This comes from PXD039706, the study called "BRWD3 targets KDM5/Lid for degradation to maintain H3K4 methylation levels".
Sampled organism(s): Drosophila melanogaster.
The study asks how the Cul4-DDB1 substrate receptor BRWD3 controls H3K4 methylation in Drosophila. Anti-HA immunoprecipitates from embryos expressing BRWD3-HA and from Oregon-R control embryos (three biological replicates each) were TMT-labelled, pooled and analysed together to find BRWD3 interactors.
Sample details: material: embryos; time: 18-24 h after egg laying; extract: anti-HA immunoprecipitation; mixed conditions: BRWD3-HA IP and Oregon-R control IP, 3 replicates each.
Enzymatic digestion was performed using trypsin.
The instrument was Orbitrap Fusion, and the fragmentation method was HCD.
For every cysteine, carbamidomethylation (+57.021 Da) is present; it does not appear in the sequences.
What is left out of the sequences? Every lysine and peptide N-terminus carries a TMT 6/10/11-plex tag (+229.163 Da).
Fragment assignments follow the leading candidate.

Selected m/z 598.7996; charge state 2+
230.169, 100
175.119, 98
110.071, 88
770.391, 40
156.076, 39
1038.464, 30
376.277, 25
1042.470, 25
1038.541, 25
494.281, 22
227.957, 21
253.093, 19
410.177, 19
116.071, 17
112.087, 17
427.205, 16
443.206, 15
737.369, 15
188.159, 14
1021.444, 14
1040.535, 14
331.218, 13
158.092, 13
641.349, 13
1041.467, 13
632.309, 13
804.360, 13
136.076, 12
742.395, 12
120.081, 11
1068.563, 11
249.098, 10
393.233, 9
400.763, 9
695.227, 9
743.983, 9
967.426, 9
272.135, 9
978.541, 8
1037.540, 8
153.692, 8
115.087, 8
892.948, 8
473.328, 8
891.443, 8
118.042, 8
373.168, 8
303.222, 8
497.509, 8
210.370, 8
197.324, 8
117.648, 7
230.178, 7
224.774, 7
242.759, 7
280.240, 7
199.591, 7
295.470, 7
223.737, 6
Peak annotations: y1 at 175.119, y3 at 427.205, y6 at 804.360, b1 at 393.233, b2 at 494.281, b3 at 641.349, b4 at 770.391, y1-NH3 at 158.092, y2-H2O at 272.135, y3-NH3 at 410.177, a4 at 742.395, immonium H at 110.071, immonium R-NH3 at 112.087, immonium F at 120.081, immonium Y at 136.076, tag ion at 230.169
Proposed peptide: YTFEHDR
Confidence in the match: 0.90
Lower-ranked matches: none
Modifications: only the fixed ones
Elemental formula: C51[13C]4H78N13[15N]O16
Calculated mass: 1195.5825 Da
Matched intensity: 48%
Backbone bonds with an ion: 5 of 6
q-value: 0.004
Residues the ladder does not order: H5-D6